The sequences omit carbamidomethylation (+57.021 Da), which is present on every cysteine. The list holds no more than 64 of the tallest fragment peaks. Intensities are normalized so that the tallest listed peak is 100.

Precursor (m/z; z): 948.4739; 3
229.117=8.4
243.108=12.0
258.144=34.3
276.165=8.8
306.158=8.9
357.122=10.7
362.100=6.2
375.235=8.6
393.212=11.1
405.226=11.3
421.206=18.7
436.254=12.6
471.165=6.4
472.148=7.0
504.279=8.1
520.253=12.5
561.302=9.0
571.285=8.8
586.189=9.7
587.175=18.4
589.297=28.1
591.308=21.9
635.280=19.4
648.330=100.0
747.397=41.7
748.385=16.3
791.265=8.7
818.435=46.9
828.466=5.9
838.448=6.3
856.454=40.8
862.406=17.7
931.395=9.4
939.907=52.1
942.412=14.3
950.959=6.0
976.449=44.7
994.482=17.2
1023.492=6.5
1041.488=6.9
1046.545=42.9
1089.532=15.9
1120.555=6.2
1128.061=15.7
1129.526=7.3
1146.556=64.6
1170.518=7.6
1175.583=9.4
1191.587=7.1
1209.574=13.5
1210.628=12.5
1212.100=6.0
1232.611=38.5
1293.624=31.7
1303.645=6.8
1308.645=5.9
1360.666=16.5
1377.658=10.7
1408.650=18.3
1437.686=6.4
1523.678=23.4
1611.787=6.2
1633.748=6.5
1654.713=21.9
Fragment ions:
276.165 y2 +TR
375.235 y3 +V
504.279 y4 +E
591.308 y5 +S
648.330 y6 +G
747.397 y7 +V
818.435 y8 +A
1046.545 y10 +VE
1175.583 y11 +E
1232.611 y12 +G
1303.645 y13 +A
1360.666 y14 +G
1633.748 y17 +GSE
994.482 y21 2+
1128.061 y24 2+ +PGL
1212.100 y26 2+ +PA
1293.624 y27 2+ +Y
258.144 b3 +SGL
421.206 b4 +Y
589.297 b6 +PA
856.454 b9 +PGL
1611.787 b18
571.285 b6-H2O
838.448 b9-H2O
393.212 a4
561.302 a6
229.117 EV internal
436.254 PAPGL internal
Likeliest peptide: SGLYPAPGLPSGLGSEGAGEVEAVGSEVTR - confident, 99%
Chemical formula: C122H195N33O45 | Calculated mass: 2842.3985 Da | Error: +0.5 ppm | Explained intensity: 53% | Bonds covered: 17 of 29 | From protein: Quinone oxidoreductase (qor, P43903) | Protein positions: 49-78 | Protein's organism: Pseudomonas aeruginosa | Precursor neutral mass: 2842.400 Da | Order not fixed by the main ion series: S1-L3, P5-A6, P7-L9, P10-L13, G14-E16, V21-E22, T29-R30
Likely interfering peptide: QNMDDFGLNNIDDVMR/2 at m/z 948.92, with b2 243.108, y2 306.158, y3 405.226, y4 520.253, y5 635.280, y7 862.406, y8 976.449, y9 1089.532, y10 1146.556, y12 1408.650, y13 1523.678, y14 1654.713

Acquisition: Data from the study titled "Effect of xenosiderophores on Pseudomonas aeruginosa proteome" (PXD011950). Sample origin: Pseudomonas aeruginosa PAO1. Recorded for this sample: strain: PAO1; material: cell lysate; medium: iron-starvation medium. The proteins were cleaved with trypsin. Acquired on Q Exactive.